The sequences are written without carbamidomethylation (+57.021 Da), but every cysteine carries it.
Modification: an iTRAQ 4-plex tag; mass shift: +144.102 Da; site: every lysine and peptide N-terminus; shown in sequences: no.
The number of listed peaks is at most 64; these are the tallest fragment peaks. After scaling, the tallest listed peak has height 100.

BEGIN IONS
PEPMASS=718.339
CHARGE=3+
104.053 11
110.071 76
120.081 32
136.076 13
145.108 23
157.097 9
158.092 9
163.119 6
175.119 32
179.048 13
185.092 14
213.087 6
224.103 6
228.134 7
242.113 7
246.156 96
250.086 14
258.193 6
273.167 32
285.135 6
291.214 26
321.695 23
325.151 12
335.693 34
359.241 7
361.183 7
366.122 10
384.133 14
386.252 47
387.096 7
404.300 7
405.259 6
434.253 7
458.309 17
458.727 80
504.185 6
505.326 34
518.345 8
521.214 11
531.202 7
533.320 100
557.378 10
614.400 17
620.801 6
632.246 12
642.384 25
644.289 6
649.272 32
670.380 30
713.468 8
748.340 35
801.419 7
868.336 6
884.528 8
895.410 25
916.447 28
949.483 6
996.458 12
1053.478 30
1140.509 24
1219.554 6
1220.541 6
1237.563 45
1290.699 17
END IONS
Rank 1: QLFHMDPSGTFVQCDAR
Conf.: 0.99
Runners-up: -
Modified residues: only the fixed ones
Formula: C90[13C]3H141N26[15N]O28S2
Theoretical neutral mass: 2151.9952 Da
Bonds covered: 16 of 16
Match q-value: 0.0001
Protein: Proteasome subunit alpha type-5 (Psma5, Q9Z2U1)
Residues: 152-168
Neutral mass: 2151.995 Da
Peptide ends: one end was not made by the enzyme
Matched peaks: M immonium at 104.053 | H immonium at 110.071 | F immonium at 120.081 | cleaved tag at 145.108 | internal PS-CO at 157.097 | y1-NH3 at 158.092 | y1 at 175.119 | internal PS at 185.092 | internal DP at 213.087 | internal PSG-H2O at 224.103 | internal VQ at 228.134 | internal PSG at 242.113 | y2 at 246.156 | b1 at 273.167 | internal FH at 285.135 | b4^2 at 335.693 | y3 at 361.183 | internal HMD at 384.133 | b2 at 386.252 | b6^2 at 458.727 | y4-NH3 at 504.185 | a3 at 505.326 | y4 at 521.214 | internal FHMD at 531.202 | b3 at 533.320 | b10-H2O^2 at 620.801 | y5-NH3 at 632.246 | a4 at 642.384 | y5 at 649.272 | b4 at 670.380 | y6 at 748.340 | b5 at 801.419 | y7 at 895.410 | b6 at 916.447 | y8 at 996.458 | y9 at 1053.478 | y10 at 1140.509 | y11-H2O at 1219.554 | y11-NH3 at 1220.541 | y11 at 1237.563

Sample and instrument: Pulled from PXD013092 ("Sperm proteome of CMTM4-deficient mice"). Sample: Mus musculus. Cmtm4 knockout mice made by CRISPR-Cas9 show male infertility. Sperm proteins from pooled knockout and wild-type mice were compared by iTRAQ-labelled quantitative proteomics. Recorded for this sample: material: sperm; itraq mix: Cmtm4 knockout and wild type. enzyme=trypsin. Spectrometer: Q Exactive.